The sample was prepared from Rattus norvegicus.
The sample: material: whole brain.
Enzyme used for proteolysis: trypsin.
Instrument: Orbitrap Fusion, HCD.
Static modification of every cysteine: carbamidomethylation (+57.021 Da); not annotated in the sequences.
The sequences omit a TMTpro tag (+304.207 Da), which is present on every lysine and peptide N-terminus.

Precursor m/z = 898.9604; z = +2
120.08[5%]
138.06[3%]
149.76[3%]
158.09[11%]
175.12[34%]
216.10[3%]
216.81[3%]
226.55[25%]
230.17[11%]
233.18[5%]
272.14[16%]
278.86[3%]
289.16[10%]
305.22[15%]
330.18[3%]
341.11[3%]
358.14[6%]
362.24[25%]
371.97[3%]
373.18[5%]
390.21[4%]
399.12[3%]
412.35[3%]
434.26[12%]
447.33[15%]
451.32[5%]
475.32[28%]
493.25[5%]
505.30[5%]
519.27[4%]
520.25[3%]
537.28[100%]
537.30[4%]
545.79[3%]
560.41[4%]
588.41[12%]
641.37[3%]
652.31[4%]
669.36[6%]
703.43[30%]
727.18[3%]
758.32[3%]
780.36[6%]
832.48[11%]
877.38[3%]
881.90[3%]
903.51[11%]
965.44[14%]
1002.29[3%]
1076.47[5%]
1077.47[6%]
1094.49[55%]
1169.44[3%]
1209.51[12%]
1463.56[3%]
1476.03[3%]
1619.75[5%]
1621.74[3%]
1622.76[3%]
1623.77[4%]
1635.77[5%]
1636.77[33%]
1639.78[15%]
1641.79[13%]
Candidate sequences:
#1 GLIDEANQDFTNR (confidence 0.99)
Modifications: only the fixed ones
Calculated monoisotopic mass: 1795.9025 Da
Explained intensity: 68%
Bond coverage: 12 of 12
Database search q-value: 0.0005
Source protein: Fibrinogen alpha chain (Fga, P06399)
Position in protein: 73-85
Taxon: Rattus norvegicus
Interpreted peaks:
175.12: y1
289.16: y2
390.21: y3
537.28: y4
652.31: y5
780.36: y6
965.44: y8
1094.49: y9
1209.51: y10
362.24: b1
475.32: b2
588.41: b3
703.43: b4
832.48: b5
903.51: b6
158.09: y1-NH3
272.14: y2-NH3
373.18: y3-NH3
519.27: y4-H2O
520.25: y4-NH3
877.38: y7-NH3
1076.47: y9-H2O
1077.47: y9-NH3
447.33: a2
560.41: a3
216.10: internal TN
358.14: internal NQD
120.08: imm F
305.22: whole tag